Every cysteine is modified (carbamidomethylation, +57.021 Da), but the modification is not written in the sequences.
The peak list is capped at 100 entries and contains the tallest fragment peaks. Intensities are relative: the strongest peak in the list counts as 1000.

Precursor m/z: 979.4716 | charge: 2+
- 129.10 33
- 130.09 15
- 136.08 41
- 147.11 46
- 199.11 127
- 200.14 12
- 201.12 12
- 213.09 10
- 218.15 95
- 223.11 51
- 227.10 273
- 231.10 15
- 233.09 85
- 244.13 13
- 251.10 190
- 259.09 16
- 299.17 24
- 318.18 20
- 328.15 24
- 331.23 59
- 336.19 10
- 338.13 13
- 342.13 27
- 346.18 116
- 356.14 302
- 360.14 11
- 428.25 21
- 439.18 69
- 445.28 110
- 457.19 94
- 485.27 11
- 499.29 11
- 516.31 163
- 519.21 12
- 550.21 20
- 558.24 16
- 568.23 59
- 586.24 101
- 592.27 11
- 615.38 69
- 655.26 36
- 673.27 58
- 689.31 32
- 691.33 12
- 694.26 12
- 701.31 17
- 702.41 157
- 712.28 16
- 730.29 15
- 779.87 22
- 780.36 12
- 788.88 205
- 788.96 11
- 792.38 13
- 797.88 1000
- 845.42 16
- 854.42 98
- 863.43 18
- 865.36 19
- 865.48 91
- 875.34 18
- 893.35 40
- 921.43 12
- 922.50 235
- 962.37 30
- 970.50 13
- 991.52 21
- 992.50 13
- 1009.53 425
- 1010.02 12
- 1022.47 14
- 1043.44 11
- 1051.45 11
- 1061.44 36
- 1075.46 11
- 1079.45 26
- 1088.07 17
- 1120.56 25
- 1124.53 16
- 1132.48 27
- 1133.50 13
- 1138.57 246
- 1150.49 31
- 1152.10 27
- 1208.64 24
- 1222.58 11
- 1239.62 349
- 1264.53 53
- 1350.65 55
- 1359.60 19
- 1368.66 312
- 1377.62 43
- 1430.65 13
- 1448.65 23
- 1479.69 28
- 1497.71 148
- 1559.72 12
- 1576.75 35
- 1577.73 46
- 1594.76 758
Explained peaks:
| m/z | ion |
|---|---|
| 129.10 | y1-H2O |
| 130.09 | y1-NH3 |
| 136.08 | imm(Y) |
| 147.11 | y1 |
| 199.11 | internal PE-CO |
| 200.14 | y2-H2O |
| 201.12 | y2-NH3 |
| 213.09 | internal ET-H2O |
| 218.15 | y2 |
| 223.11 | a2 |
| 227.10 | internal PE |
| 231.10 | internal ET |
| 233.09 | b2-H2O |
| 251.10 | b2 |
| 259.09 | internal EE |
| 299.17 | internal ANL |
| 331.23 | y3 |
| 336.19 | a3 |
| 338.13 | internal PEE-H2O |
| 342.13 | internal EET-H2O |
| 346.18 | b3-H2O |
| 356.14 | internal PEE |
| 360.14 | internal EET |
| 428.25 | y4-NH3 |
| 445.28 | y4 |
| 457.19 | internal PEET |
| 499.29 | y5-NH3 |
| 516.31 | y5 |
| 586.24 | internal PEETE |
| 615.38 | y6 |
| 673.27 | internal PEETES |
| 701.31 | b6-H2O |
| 702.41 | y7 |
| 788.88 | y15-H2O++ |
| 797.88 | y15++ |
| 845.42 | y16-H2O++ |
| 854.42 | y16++ |
| 865.48 | y8 |
| 922.50 | y9 |
| 991.52 | y10-H2O |
| 992.50 | y10-NH3 |
| 1009.53 | y10 |
| 1075.46 | b10-H2O |
| 1120.56 | y11-H2O |
| 1138.57 | y11 |
| 1222.58 | y12-NH3 |
| 1239.62 | y12 |
| 1350.65 | y13-H2O |
| 1368.66 | y13 |
| 1479.69 | y14-H2O |
| 1497.71 | y14 |
| 1576.75 | y15-H2O |
| 1577.73 | y15-NH3 |
| 1594.76 | y15 |
Likeliest peptide: YSIPEETESGYSVANLAK
Probability correct: 99%
Modifications: none; Formula: C86H132N20O32; Calculated monoisotopic mass: 1956.9317 Da; Mass error: -1.5 ppm; Matched intensity: 86%; Backbone bonds with an ion: 16 of 17; Source protein: Protocadherin beta-5 (PCDHB5, Q9Y5E4); Protein positions: 33-50; Protein's organism: Homo sapiens; Stretches of unproven order: Y1-S2

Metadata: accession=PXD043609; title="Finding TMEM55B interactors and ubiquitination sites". Source organism: Homo sapiens. Experimental condition: strain: U2OS; material: cells; genotype: overexpression of TMEM55B-GFP; extract: GFP immunoprecipitation, gel bands. Enzymatic digestion was performed using trypsin. Fragment spectra were generated by HCD and measured on Orbitrap Fusion Lumos.